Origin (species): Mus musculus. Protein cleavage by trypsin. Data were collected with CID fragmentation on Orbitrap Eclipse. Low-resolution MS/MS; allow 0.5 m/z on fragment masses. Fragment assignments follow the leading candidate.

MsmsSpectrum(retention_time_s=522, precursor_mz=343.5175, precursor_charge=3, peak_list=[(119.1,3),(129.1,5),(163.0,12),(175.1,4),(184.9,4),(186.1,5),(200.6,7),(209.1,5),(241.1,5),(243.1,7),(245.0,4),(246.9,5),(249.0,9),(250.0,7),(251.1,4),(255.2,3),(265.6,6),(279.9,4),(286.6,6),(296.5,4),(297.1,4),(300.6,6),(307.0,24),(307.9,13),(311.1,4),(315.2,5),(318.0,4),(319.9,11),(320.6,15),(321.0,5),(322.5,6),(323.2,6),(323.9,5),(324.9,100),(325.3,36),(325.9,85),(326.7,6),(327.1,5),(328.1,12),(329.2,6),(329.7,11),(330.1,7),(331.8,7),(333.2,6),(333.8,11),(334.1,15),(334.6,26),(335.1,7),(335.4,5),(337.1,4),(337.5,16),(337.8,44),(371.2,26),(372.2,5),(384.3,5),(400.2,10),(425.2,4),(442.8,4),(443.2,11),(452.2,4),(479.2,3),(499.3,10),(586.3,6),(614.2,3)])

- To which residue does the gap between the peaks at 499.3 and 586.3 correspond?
  The step is 87.0; serine (S) has residue mass 87.0 and matches it.

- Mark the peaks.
  175.1 = y1; 371.2 = y3; 499.3 = y4; 586.3 = y5; 319.9 = y8(3+); 209.1 = b2; 443.2 = b4; 329.7 = b6(2+); 328.1 = b3-18; 337.8 = parent-18(3+); 372.2 = y3 M+1

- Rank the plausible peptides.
  AHHPSQPVR (almost certain, 99%)

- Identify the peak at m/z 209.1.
  Peak m/z 209.1 -> b2: the first 2 residues (AH), charge 1+.

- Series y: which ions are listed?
  y1, y3, y4, y5 and y8.

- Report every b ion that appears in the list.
  b2, b4 and b6.